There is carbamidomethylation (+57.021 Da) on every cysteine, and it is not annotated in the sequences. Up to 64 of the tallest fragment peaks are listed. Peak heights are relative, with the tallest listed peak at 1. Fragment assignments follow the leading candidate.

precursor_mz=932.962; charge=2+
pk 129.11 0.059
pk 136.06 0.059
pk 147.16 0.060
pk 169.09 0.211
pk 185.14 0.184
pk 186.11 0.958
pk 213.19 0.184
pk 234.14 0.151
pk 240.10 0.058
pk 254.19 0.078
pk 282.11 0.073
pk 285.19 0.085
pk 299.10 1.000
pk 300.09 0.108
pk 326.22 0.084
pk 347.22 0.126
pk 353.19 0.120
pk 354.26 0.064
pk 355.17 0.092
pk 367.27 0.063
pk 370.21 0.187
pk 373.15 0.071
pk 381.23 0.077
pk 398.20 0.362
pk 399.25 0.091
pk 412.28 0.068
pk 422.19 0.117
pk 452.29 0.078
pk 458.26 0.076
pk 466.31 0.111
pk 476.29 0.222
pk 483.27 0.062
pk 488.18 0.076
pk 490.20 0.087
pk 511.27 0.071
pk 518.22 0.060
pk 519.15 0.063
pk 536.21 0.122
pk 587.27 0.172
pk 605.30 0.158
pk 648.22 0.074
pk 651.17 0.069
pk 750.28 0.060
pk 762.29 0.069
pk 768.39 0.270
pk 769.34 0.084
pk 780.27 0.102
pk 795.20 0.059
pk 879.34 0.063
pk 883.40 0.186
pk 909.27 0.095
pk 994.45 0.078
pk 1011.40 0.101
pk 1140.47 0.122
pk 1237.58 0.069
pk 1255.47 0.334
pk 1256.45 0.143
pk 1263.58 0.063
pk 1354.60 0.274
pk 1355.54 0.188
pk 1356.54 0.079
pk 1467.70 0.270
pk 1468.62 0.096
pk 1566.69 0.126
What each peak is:
ion	m/z
y1	147.16
y2	234.14
y3	347.22
y4	476.29
y5	605.30
y6	768.39
y7	883.40
y8	1011.40
y9	1140.47
y10	1255.47
y11	1354.60
y12	1467.70
y13	1566.69
b2	186.11
b3	299.10
b4	398.20
b5	511.27
y1-H2O	129.11
y4-H2O	458.26
y5-H2O	587.27
y6-H2O	750.28
y8-NH3	994.45
y10-H2O	1237.58
b2-NH3	169.09
b3-NH3	282.11
b4-NH3	381.23
a4	370.21
a5	483.27
Y immonium	136.06
b4 isotope	399.25
y6 isotope	769.34
y10 isotope	1256.45
y11 isotope	1355.54
y12 isotope	1468.62
Likeliest peptide: GQIVIVDEQDYEELSK 0.99
Mods: none
Calculated mass: 1863.9102 Da
Cleavages seen: 14 of 15
Source protein: Pathogenesis-related transcriptional factor and ERF (Tery_4536, Q10W58)
Measured neutral mass: 1863.909 Da
Order not shown by the fragments: G1-Q2

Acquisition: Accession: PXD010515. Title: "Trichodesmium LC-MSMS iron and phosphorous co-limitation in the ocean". The analysed material came from Trichodesmium erythraeum IMS101. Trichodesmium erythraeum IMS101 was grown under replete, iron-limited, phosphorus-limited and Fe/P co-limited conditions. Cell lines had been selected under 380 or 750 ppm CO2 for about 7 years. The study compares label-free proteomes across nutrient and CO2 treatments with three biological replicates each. The sample: strain: IMS101. Protein digestion was performed with trypsin. The peptides were measured on Orbitrap Fusion. Low-resolution MS/MS; allow 0.5 m/z on fragment masses.